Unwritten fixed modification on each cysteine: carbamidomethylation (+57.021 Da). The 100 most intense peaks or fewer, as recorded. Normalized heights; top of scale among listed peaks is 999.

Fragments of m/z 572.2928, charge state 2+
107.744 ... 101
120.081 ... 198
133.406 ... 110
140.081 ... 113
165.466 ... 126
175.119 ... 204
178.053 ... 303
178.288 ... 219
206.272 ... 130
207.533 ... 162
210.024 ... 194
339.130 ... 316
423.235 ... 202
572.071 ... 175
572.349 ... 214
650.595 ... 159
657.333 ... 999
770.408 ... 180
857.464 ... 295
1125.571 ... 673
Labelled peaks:
m/z 175.119: y1
m/z 423.235: y3
m/z 657.333: y5
m/z 770.408: y6
m/z 857.464: y7
m/z 120.081: Imm-F
Peptide call: QGTSISFFTR
ID confidence: confident
Mods: none; Elemental formula: C51H78N14O16; Calculated monoisotopic mass: 1142.5720 Da; Precursor mass error: -0.9 ppm; Taxon: Drosophila melanogaster

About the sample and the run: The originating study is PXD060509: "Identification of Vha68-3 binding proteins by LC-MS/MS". Species: Drosophila melanogaster. Recorded for this sample: strain: S2 cell line; material: cells; extract: anti-HA immunoprecipitate, in-gel digest. Protein digestion was performed with trypsin. Analysis was carried out on Orbitrap Fusion Lumos. Fragment peaks have been charge-reduced to 1+ wherever their charge could be determined.